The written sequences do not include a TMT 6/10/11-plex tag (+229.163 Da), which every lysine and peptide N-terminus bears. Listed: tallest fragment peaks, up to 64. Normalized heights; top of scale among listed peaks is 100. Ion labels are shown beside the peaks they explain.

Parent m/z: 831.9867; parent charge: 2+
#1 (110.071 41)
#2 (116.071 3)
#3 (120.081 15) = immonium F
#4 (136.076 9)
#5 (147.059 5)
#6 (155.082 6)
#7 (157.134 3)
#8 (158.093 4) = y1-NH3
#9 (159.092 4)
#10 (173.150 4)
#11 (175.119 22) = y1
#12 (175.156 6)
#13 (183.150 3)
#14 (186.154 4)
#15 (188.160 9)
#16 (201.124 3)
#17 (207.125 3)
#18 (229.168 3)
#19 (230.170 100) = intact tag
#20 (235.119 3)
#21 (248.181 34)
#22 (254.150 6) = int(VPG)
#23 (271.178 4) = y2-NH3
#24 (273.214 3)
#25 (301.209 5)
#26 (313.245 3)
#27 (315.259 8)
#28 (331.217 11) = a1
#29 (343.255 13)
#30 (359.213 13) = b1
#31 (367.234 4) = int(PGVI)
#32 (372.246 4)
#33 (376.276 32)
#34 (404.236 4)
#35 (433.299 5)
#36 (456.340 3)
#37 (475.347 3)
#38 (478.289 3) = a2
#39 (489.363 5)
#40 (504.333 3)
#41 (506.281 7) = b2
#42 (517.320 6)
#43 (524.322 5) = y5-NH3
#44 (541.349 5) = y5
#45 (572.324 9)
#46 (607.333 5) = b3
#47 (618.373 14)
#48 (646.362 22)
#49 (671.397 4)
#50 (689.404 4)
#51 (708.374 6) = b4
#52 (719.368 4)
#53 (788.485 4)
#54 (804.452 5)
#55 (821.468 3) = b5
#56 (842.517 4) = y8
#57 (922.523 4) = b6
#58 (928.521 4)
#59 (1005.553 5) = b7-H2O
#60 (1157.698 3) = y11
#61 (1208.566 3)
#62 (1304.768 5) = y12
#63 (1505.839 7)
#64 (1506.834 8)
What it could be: {"EFTTLTTVPGVIR": "99%"}
PTMs: only the fixed ones; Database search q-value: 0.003; Precursor neutral mass: 1661.959 Da; Cleavage: one end was not made by the enzyme

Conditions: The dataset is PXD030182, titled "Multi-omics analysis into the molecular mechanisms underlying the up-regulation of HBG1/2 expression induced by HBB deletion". Sample source (organism): Homo sapiens. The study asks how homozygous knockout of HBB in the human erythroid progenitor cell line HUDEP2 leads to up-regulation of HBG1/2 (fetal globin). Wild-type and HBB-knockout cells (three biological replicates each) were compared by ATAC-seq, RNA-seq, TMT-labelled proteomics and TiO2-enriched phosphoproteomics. Recorded for this sample: strain: HUDEP2; material: cells; mixed conditions: wild type and HBB knockout. Digested with trypsin. The fragmentation method was HCD, and the measurements were made on LTQ Orbitrap.